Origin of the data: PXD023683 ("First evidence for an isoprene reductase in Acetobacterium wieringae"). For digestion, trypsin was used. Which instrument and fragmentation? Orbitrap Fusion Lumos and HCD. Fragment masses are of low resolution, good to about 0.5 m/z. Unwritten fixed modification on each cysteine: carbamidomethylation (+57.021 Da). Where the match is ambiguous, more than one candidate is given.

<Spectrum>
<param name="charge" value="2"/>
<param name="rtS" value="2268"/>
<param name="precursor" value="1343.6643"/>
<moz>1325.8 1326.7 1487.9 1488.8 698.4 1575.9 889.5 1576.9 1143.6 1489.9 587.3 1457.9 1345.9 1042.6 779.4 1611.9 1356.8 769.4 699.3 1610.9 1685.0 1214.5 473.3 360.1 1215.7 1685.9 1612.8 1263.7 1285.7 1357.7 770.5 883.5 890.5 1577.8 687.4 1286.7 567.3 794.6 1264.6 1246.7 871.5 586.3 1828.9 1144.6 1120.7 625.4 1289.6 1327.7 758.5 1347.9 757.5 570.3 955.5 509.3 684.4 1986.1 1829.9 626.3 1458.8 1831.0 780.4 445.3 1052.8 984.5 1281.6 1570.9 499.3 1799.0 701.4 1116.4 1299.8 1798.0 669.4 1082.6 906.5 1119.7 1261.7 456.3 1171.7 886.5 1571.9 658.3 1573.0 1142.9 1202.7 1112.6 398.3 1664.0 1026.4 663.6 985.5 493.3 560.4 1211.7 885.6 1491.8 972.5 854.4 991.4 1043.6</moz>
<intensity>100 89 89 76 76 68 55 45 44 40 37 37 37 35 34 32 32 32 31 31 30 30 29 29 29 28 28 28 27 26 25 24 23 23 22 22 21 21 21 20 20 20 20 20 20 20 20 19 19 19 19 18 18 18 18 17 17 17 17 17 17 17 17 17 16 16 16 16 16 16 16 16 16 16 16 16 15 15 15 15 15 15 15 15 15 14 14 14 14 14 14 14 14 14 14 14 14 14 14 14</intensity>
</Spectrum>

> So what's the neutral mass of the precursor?
2685.314 Da, which is the difference m/z − 1.00728 multiplied by 2.

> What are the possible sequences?
SSGQIIDSTINLTAAATSGEAPYQYK (99%)

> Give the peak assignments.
{"360.1": "b4+", "445.3": "a5+", "456.3": "b5-NH3+", "473.3": "b5+", "586.3": "b6+", "684.4": "b7-NH3+", "698.4": "y5+", "699.3": "y5+ 13C", "701.4": "b7+", "769.4": "y6+", "871.5": "b9-H2O+", "889.5": "b9+", "890.5": "b9+ 13C", "955.5": "y8+", "984.5": "b10-H2O+", "1042.6": "y9+", "1043.6": "y9+ 13C", "1143.6": "y10+", "1144.6": "y10+ 13C", "1211.7": "b12-H2O+", "1285.7": "y12+", "1286.7": "y12+ 13C", "1356.8": "y13+", "1357.7": "y13+ 13C", "1457.9": "y14+", "1458.8": "y14+ 13C", "1570.9": "y15+", "1571.9": "y15+ 13C", "1685.0": "y16+", "1685.9": "y16+ 13C", "1798.0": "y17+", "1799.0": "y17+ 13C", "1986.1": "y19+"}

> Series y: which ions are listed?
y5, y6, y8, y9, y10, y12, y13, y14, y15, y16, y17 and y19.

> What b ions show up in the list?
b4, b5, b6, b7 and b9.